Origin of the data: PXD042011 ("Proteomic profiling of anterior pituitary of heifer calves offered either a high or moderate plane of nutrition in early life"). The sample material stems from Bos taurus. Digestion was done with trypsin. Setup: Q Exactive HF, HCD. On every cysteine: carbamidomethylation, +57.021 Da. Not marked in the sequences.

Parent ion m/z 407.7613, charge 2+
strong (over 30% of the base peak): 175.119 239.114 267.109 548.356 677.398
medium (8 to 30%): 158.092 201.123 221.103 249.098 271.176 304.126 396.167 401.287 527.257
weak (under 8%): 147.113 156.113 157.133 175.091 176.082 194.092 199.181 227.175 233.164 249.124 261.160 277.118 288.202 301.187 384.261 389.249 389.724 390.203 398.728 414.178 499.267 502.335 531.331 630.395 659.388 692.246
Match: LAQTLLR
Est. probability: 0.98
Modifications: none | Monoisotopic mass: 813.5072 Da | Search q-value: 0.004 | Organism: Bos taurus | Residues the ladder does not order: L1-A2
Annotated peaks: y1 175.12 | y2-NH3 271.18 | y3 401.29 | y1-NH3 158.09 | y2 288.20 | y4 502.34 | a2 157.13 | y5 630.40 | y3-NH3 384.26